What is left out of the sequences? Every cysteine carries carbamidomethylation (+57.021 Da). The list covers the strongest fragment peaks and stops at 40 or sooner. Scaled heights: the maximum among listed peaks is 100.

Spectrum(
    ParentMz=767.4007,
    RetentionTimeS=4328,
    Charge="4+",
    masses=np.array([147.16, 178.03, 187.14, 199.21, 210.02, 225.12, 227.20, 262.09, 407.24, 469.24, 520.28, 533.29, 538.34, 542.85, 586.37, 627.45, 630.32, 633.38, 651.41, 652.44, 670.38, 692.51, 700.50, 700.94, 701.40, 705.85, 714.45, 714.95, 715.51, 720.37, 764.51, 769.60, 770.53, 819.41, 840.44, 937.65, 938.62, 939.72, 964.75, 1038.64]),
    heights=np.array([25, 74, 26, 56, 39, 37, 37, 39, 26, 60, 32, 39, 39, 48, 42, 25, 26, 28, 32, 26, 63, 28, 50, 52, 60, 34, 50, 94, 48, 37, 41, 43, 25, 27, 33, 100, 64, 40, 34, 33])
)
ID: LLSHSLLVTLACHHPSDFTPAVHASLDK
Match confidence: good, 90%
Lower-ranked matches: nothing close
Mods: only the fixed ones
Intensity explained: 43%
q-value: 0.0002
Peak assignments: 147.16 [y1]; 199.21 [a2]; 227.20 [b2]; 262.09 [y2]; 533.29 [y5]; 538.34 [b5]; 633.38 [b6-H2O]; 651.41 [b6]; 670.38 [y6]; 764.51 [b7]; 769.60 [y7]; 770.53 [y7 isotope]; 840.44 [y8]; 937.65 [y9]; 938.62 [y9 isotope]; 964.75 [b9]; 1038.64 [y10]

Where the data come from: Digest: trypsin. Fragmented using HCD. Fragment masses are of low resolution, good to about 0.5 m/z.